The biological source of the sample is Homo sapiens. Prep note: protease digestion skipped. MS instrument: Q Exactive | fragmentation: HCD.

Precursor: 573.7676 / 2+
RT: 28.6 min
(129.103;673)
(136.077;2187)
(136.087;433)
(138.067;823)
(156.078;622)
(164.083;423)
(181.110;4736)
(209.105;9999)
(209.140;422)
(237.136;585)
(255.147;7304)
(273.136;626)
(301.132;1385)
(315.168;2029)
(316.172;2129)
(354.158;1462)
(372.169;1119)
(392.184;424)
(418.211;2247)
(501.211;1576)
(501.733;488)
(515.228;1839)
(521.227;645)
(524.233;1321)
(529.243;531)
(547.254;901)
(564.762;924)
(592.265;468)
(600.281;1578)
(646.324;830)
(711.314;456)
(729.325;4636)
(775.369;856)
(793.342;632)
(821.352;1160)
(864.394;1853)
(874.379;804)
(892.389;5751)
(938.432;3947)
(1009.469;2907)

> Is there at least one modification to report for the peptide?
No reportable modification.

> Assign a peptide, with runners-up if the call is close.
HAYEVEYHV 0.99

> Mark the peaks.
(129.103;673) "n/a"
(136.077;2187) "immonium Y"
(136.087;433) "n/a"
(138.067;823) "n/a"
(156.078;622) "n/a"
(164.083;423) "n/a"
(181.110;4736) "a2"
(209.105;9999) "b2"
(209.140;422) "n/a"
(237.136;585) "y2-H2O"
(255.147;7304) "y2"
(273.136;626) "internal YH-CO"
(301.132;1385) "internal YH"
(315.168;2029) "n/a"
(316.172;2129) "n/a"
(354.158;1462) "b3-H2O"
(372.169;1119) "b3"
(392.184;424) "internal YEV"
(418.211;2247) "y3"
(501.211;1576) "b4"
(501.733;488) "n/a"
(515.228;1839) "b8++"
(521.227;645) "internal YEVE"
(524.233;1321) "n/a"
(529.243;531) "y4-H2O"
(547.254;901) "y4"
(564.762;924) "p-H2O++"
(592.265;468) "n/a"
(600.281;1578) "b5"
(646.324;830) "y5"
(711.314;456) "b6-H2O"
(729.325;4636) "b6"
(775.369;856) "y6"
(793.342;632) "n/a"
(821.352;1160) "n/a"
(864.394;1853) "a7"
(874.379;804) "b7-H2O"
(892.389;5751) "b7"
(938.432;3947) "y7"
(1009.469;2907) "y8"